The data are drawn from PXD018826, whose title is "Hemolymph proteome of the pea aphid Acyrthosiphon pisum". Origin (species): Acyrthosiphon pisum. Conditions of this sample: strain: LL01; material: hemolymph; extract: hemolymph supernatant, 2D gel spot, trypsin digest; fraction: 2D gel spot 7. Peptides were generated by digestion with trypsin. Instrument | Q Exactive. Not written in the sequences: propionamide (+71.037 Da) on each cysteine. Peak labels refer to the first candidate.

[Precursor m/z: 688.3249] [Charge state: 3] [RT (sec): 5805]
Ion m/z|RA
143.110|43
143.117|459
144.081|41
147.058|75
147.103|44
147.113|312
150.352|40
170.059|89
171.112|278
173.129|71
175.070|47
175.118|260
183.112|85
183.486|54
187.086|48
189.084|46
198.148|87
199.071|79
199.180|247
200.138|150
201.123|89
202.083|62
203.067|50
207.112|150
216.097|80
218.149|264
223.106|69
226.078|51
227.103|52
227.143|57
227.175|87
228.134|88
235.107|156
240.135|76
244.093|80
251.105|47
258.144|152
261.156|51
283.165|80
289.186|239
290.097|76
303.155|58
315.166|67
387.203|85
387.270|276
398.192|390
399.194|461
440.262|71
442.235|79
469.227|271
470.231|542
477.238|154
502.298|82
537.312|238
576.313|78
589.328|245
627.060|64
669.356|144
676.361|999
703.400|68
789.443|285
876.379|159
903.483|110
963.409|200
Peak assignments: 175.118 = y1; 387.270 = y3; 502.298 = y4; 589.328 = y5; 676.361 = y6; 789.443 = y7; 903.483 = y8; 171.112 = b2; 258.144 = b3; 240.135 = b3-H2O; 387.203 = b4-H2O; 143.117 = a2; 290.097 = int(SDS); 315.166 = int(SNL)
Peptide call: AVSFYDSTSDSNLSSDLVR (prob. 0.99)
Mods: none; Formula: C87H135N23O35; Calculated mass: 2061.9491 Da; Precursor mass error: +1.8 ppm; Intensity explained: 35%; Bond coverage: 9 of 18; Species: Acyrthosiphon pisum